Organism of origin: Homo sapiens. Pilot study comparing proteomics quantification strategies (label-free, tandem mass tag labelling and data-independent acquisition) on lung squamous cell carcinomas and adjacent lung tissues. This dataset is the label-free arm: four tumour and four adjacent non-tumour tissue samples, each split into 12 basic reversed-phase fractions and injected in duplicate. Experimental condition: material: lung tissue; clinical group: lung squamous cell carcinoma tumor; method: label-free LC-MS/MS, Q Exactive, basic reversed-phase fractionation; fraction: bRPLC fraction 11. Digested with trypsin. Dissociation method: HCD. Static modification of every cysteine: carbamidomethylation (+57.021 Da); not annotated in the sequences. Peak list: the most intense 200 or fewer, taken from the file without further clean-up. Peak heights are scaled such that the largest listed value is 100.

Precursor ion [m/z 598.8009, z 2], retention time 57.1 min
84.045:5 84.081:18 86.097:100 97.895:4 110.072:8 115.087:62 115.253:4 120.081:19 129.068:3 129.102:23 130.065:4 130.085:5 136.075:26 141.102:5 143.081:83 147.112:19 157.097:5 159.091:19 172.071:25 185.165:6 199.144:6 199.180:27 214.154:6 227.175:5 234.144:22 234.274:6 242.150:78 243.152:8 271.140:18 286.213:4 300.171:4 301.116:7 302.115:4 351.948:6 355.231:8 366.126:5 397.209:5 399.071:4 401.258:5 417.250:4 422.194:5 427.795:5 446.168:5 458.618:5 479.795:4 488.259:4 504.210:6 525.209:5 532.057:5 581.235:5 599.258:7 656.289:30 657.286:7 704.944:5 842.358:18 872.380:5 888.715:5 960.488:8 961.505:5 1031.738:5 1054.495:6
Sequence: (+43.01)-VVLWGSDYSK (0.99)
Monoisotopic mass: 1195.5873 Da; Explained intensity: 66%; Backbone bonds with an ion: 7 of 9; Observed mass: 1195.587 Da; Order not fixed by the main ion series: G5-D7
Fragment ions:
- y1, 147.112
- y2, 234.144
- y3, 397.209
- y6, 656.289
- y7, 842.358
- b1, 143.081
- b2, 242.150
- b3, 355.231
- y1-18, 129.102
- y1-17, 130.085
- a1, 115.087
- a2, 214.154
- internal LW, 300.171
- internal SDY, 366.126
- internal WGSD, 446.168
- imm. K-17, 84.081
- imm. L/I, 86.097
- imm. Y, 136.075
- imm. W, 159.091
- b2+i, 243.152